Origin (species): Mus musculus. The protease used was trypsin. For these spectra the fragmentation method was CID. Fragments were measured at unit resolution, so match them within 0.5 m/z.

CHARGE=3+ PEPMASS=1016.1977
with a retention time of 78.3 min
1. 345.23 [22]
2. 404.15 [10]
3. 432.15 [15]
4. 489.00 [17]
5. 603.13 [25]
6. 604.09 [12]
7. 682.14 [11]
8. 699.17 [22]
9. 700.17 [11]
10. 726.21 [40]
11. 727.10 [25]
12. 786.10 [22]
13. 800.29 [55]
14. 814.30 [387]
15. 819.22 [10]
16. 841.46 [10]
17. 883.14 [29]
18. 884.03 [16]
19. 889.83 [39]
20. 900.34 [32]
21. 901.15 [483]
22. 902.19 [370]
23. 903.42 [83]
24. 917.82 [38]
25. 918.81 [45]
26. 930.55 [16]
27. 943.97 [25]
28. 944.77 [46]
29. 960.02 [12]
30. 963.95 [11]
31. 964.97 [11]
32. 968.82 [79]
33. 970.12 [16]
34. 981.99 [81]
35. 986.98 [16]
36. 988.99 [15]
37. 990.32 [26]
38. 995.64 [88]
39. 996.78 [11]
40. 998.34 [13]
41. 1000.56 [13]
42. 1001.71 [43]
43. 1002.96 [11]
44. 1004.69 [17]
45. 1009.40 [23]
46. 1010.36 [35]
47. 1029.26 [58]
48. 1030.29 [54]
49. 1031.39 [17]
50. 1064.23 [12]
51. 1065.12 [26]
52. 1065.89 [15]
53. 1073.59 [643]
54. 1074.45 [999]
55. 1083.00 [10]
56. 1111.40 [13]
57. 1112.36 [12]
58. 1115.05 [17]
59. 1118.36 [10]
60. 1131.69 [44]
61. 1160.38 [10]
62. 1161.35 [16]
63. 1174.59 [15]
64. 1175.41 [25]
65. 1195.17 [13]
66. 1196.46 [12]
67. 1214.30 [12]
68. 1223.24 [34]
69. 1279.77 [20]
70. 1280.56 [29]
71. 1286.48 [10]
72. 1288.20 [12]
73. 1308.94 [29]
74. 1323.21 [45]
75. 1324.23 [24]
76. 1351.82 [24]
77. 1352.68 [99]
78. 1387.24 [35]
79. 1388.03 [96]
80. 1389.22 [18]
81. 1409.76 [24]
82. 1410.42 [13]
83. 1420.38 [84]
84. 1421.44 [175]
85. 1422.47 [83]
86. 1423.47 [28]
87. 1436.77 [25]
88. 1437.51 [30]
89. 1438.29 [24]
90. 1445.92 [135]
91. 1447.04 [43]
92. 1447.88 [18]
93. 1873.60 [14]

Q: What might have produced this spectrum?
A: [+229.1629]-DSGPLSDPITGK[+229.1629]PYMPLSEAEEVR
Probability correct: 99%

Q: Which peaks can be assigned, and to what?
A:
ion	m/z
y(5)	603.13
y(5) M+1	604.09
b(5)	699.17
b(5) M+1	700.17
b(6)	786.10
b(12)++	814.30
b(7)-H2O	883.14
b(7)-H2O M+1	884.03
b(7)	901.15
y(14)++	917.82
b(14)++	943.97
b(15)++	1009.40
y(9)	1029.26
y(17)++	1073.59
y(21)++	1279.77
y(23)++	1351.82
b(22)++	1387.24
y(12)	1420.38
b(23)++	1436.77

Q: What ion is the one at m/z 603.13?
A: The ion observed at m/z 603.13 is y(5). It represents the last 5 residues (AEEVR), charge 1+.

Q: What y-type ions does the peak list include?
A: y5, y9, y12, y14, y17, y21 and y23.

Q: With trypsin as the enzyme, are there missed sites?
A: No, none.

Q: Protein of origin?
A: ATP-dependent RNA helicase DHX30 (Dhx30, Q99PU8), residues 412 to 435 (other genes whose proteins hold it: 1).